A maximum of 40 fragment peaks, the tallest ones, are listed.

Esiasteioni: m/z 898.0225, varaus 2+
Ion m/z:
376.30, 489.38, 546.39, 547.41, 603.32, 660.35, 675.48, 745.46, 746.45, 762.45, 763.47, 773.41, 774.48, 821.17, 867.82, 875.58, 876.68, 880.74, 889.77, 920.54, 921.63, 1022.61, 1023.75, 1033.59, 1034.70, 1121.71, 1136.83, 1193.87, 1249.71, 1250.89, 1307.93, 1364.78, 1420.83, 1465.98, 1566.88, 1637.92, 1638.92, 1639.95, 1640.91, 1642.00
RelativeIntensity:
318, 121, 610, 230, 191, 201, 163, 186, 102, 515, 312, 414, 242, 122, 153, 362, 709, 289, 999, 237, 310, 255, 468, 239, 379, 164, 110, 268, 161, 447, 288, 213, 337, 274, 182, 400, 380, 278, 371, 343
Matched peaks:
y1	376.30
y2 or b3	489.38
y3	546.39
y3+i	547.41
b4	603.32
b5	660.35
y4	675.48
y5-NH3 or a6	745.46
y5	762.45
y5+i	763.47
b6	773.41
b6+i	774.48
y6	875.58
b7	920.54
y7	1022.61
b8	1033.59
b10	1249.71
What it could be: {"(+229.16)-TTGNGLFLSEGLK(+229.16)": 0.99}
Precursor error: +0.6 ppm
Matched intensity: 39%
Source protein: Alpha-1-antitrypsin (SERPINA1, P01009)
Taxon: Homo sapiens
Observed mass: 1794.030 Da
Specificity: one end was not made by the enzyme
Residues whose order the peaks leave open: T1-N4, G11-L12

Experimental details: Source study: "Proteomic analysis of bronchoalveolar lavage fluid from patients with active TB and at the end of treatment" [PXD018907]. This sample is of Homo sapiens origin. Recorded for this sample: material: bronchoalveolar lavage fluid supernatant; mixed groups: active TB pretreatment and end of treatment in one TMT set; extract: albumin and IgG depleted, C18 StageTip fractionated peptides; fraction: fraction 7. Digestion: trypsin. Acquisition: CID on Orbitrap Fusion Lumos. The fragment scans are low resolution (about ±0.5 m/z).